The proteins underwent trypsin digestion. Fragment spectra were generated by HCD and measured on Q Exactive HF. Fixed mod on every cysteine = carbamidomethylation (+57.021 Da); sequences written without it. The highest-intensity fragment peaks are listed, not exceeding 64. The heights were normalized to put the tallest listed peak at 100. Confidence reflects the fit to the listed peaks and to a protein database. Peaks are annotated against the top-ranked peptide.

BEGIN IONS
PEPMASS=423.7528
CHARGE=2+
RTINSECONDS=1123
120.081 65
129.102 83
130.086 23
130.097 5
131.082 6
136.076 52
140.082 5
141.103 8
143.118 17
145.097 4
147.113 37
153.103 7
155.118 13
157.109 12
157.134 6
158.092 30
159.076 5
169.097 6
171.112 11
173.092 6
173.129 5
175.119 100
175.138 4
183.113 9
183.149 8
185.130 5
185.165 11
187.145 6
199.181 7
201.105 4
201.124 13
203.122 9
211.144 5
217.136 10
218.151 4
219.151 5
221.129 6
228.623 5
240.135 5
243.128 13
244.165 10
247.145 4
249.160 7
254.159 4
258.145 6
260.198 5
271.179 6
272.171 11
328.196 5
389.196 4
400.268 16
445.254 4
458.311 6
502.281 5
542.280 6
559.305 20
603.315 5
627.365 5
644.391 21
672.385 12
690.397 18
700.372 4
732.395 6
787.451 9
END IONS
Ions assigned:
y1 +R: 175.12
y4 +LGI: 458.31
y6 +MT: 690.40
b3 +RMT: 389.20
b4 +L: 502.28
b5 +G: 559.31
b6 +I: 672.39
y1-H2O: 157.11
y1-NH3: 158.09
y2-NH3: 271.18
y3-NH3: 328.20
b4-NH3²⁺: 243.13
b5-NH3: 542.28
a6: 644.39
Sequences that fit:
1) RMTLGIR, 98%
Monoisotopic mass: 845.4905 Da; Matched intensity: 31%; Backbone bonds with an ion: 5 of 6; Neutral mass: 845.491 Da